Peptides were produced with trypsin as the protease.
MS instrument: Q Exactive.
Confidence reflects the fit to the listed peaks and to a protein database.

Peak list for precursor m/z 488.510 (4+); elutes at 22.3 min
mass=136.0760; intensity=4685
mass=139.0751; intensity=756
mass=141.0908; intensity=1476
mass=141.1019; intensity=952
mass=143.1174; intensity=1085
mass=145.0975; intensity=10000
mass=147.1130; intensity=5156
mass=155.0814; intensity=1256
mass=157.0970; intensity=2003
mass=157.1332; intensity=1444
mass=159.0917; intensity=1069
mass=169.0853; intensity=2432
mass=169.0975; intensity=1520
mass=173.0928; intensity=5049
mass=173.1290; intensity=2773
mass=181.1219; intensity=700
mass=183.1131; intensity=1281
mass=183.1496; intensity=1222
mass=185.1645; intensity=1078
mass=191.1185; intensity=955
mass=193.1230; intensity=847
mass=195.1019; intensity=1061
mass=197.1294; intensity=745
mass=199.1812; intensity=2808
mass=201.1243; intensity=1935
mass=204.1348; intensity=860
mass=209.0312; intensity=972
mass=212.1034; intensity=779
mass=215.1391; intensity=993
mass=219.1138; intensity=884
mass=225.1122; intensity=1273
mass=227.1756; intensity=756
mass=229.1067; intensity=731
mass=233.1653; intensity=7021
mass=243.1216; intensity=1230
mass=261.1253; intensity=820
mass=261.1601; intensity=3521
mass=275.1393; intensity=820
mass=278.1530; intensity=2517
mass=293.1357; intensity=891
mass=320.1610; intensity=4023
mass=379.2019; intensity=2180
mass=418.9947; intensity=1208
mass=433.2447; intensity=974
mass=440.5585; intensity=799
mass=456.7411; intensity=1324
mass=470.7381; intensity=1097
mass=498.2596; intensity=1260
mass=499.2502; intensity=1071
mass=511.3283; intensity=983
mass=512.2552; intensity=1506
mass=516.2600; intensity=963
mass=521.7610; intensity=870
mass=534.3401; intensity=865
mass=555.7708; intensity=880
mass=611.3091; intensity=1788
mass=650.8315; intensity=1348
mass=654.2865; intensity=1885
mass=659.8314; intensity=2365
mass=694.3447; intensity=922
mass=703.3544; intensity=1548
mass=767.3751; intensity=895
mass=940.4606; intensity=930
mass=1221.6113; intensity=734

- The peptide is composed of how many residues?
  Peptide length = 17 residues.

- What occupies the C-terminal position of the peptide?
  Residue: lysine (K).

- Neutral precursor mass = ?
  Mass (neutral) 1950.011 Da, computed as (m/z − 1.00728) × 4.

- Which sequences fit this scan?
  TAFLISPGSERIYHTMK - firm

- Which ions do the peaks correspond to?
  136.0760 -> immonium Y, 145.0975 -> a(2), 147.1130 -> y(1), 155.0814 -> b(2)-H2O, 173.0928 -> b(2), 173.1290 -> IS-CO internal, 183.1131 -> IS-H2O internal, 191.1185 -> AF-CO internal, 199.1812 -> LI-CO internal, 201.1243 -> IS internal, 219.1138 -> AF internal, 227.1756 -> LI internal, 233.1653 -> FL-CO internal, 261.1253 -> y(2)-NH3, 261.1601 -> FL internal, 278.1530 -> y(2), 320.1610 -> b(3), 379.2019 -> y(3), 433.2447 -> b(4), 516.2600 -> y(4), 611.3091 -> y(10)++, 650.8315 -> y(11)-H2O++, 659.8314 -> y(11)++, 694.3447 -> y(12)-H2O++, 703.3544 -> y(12)++, 1221.6113 -> y(10)

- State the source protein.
  Aconitate hydratase A (acnA, A0A0K2G845), residues 383 to 399.

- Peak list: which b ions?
  b2, b3 and b4.

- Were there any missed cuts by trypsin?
  The sequence shows 1: after R11.

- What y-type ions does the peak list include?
  y1, y2, y3, y4, y10, y11 and y12.